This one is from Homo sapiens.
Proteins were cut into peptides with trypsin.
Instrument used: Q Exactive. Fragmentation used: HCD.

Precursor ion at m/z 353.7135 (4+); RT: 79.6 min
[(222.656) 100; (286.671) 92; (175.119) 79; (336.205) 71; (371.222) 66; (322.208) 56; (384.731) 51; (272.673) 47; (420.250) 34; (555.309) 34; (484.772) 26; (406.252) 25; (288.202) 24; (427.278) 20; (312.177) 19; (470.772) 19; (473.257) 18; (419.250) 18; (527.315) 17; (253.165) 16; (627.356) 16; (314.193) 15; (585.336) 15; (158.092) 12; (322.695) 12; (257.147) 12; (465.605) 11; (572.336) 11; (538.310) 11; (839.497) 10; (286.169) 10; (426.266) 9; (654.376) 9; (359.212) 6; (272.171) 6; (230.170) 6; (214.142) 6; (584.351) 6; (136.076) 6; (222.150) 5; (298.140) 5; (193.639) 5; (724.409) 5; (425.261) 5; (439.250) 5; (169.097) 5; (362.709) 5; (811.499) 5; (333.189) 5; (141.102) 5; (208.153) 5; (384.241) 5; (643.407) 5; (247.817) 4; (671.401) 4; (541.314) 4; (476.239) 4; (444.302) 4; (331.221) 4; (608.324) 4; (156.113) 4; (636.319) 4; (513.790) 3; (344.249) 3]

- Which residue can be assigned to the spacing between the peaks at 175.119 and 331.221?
  The interval measures 156.102 and matches arginine (R), residue mass 156.101.

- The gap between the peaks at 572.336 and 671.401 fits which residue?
  The distance between the peaks is 99.065, which fits the residue mass of valine (V), 99.068.

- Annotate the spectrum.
  175.119: y(1); 331.221: y(2); 444.302: y(3); 222.656: y(3)++; 322.695: y(5)++; 371.222: y(6)++; 247.817: y(6)+++; 513.790: y(9)++; 193.639: b(1)++; 222.150: b(2)++; 572.336: b(3); 286.671: b(3)++; 671.401: b(4); 336.205: b(4)++; 384.731: b(5)++; 839.497: b(6); 420.250: b(6)++; 484.772: b(7)++; 541.314: b(8)++; 158.092: y(1)-NH3; 314.193: y(2)-NH3; 427.278: y(3)-NH3; 214.142: y(3)-NH3++; 627.356: y(5)-NH3; 724.409: y(6)-NH3; 362.709: y(6)-NH3++; 426.266: b(2)-NH3; 555.309: b(3)-NH3; 654.376: b(4)-NH3; 643.407: a(4); 811.499: a(6); 141.102: internal PA-CO; 169.097: internal PA; 298.140: internal PAE; 230.170: whole tag

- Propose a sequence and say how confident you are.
  [+229.1629]-RGEVPAELRR
Confidence: 0.99

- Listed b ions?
  b1, b2, b3, b4, b5, b6, b7 and b8.

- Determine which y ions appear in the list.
  y1, y2, y3, y5, y6 and y9.

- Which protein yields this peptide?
  NSFL1 cofactor p47 (NSFL1C, Q9UNZ2), residues 215 to 224.

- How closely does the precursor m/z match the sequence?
  The calculated m/z comes out at 353.7137, for an error of -0.7 ppm.